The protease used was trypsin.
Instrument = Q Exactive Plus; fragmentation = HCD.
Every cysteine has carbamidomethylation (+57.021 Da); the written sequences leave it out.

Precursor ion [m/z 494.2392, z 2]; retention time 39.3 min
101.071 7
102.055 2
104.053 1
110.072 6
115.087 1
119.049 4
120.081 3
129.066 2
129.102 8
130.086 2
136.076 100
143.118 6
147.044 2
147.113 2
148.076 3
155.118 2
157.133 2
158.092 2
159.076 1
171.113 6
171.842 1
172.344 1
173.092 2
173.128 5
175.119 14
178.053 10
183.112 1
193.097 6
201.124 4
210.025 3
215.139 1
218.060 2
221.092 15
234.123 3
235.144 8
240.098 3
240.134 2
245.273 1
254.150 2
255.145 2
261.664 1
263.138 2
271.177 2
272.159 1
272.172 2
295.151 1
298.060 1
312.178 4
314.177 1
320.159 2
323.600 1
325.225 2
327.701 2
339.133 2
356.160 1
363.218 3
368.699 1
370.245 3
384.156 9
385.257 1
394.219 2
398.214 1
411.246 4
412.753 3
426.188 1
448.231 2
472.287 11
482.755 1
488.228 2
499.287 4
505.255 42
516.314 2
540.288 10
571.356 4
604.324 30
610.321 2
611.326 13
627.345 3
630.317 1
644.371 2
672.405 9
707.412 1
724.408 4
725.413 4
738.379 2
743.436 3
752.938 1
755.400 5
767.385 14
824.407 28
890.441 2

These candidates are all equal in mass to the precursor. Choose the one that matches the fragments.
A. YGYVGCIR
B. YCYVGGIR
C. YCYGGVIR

A; YGYVGCIR. Per candidate, the matched b and y ions number 8 for A, 2 for B and 2 for C.

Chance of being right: 0.99
Fragment matches:
136.076 → Y immonium
505.255 → y4+
604.324 → y5+
824.407 → y7+
221.092 → b2+
767.385 → y6+
175.119 → y1+
384.156 → b3+
235.144 → internal-YV-CO
193.097 → a2+
158.092 → y1-NH3+
263.138 → internal-YV
448.231 → y3+
488.228 → y4-NH3+
320.159 → internal-GYV
218.060 → internal-GC
271.177 → y2-NH3+
356.160 → a3+